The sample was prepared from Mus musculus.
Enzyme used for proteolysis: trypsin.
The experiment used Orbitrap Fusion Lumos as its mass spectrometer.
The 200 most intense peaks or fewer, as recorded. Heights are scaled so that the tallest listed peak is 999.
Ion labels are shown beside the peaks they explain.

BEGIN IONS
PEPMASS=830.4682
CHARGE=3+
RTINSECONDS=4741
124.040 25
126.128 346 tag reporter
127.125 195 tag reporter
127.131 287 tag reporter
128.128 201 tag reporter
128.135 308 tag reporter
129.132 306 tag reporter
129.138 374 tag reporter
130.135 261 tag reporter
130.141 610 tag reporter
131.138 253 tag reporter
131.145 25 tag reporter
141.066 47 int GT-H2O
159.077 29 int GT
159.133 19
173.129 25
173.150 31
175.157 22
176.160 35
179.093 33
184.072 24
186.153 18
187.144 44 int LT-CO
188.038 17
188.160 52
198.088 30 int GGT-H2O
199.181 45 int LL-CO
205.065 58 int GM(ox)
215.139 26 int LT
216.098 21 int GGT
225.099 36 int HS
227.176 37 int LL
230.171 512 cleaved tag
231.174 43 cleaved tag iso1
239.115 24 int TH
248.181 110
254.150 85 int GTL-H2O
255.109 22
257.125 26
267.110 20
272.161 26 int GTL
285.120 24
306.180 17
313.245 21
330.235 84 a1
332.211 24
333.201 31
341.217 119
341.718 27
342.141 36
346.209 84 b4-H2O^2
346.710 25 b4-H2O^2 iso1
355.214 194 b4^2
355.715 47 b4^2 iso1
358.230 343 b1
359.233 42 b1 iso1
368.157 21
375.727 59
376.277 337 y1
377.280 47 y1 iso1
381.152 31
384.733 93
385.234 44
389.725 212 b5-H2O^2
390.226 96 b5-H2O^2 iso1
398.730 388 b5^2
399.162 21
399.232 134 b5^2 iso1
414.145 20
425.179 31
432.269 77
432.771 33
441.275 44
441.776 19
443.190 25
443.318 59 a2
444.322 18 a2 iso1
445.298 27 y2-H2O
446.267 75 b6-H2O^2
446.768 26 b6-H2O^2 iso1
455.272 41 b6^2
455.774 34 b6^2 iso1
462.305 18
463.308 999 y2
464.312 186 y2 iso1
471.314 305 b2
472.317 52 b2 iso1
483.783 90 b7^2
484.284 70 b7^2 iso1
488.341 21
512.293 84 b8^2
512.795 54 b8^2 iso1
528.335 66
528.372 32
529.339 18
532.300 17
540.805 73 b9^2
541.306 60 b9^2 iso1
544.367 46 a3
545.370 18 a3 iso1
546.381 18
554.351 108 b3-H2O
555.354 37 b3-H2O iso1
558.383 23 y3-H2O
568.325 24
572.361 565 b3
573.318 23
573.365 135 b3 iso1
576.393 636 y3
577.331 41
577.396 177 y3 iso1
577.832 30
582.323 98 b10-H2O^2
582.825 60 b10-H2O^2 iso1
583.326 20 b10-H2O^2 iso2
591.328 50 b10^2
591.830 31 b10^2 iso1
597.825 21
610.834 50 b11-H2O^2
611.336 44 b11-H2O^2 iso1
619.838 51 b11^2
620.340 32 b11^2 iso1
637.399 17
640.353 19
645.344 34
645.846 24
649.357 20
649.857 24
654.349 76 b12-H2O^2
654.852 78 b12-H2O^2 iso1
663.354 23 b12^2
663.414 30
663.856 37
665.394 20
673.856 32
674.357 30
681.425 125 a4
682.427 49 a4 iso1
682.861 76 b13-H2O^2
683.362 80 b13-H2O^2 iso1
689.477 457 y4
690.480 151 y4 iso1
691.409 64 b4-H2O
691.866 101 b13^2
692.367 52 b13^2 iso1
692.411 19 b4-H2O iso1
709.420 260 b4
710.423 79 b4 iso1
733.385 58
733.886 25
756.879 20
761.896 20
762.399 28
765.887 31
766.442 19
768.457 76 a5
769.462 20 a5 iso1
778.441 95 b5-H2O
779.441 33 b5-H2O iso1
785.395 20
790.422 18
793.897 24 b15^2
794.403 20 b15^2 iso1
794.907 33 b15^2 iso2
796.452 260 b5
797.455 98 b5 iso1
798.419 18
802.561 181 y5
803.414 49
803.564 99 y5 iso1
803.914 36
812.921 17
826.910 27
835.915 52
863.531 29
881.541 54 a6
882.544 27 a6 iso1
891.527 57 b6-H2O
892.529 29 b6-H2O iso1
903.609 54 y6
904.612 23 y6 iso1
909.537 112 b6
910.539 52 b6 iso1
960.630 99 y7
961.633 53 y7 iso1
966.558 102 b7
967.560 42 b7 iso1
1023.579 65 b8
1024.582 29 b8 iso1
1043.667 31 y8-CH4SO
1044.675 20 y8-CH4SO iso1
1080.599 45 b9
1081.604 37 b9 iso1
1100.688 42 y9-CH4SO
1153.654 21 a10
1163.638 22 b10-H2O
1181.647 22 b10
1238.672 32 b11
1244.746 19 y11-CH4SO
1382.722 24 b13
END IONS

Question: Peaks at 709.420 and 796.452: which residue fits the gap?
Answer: A gap of 87.032 fits serine (S), residue mass 87.032.

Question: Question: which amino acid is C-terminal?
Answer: Lysine, symbol K.

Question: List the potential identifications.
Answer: (tmt)-QLTHSLGGGTGSGM(ox)GTLLISK(tmt)
Estimated probability: 0.99
Close rivals: none in contention

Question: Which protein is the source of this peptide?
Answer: Tubulin beta-3 chain (Tubb3, Q9ERD7), residues 134 to 154; it is shared, with other genes numbering 6.

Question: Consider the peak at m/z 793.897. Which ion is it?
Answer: The m/z 793.897 peak is b15^2, meaning the first 15 residues (QLTHSLGGGTGSGMG), charge 2+.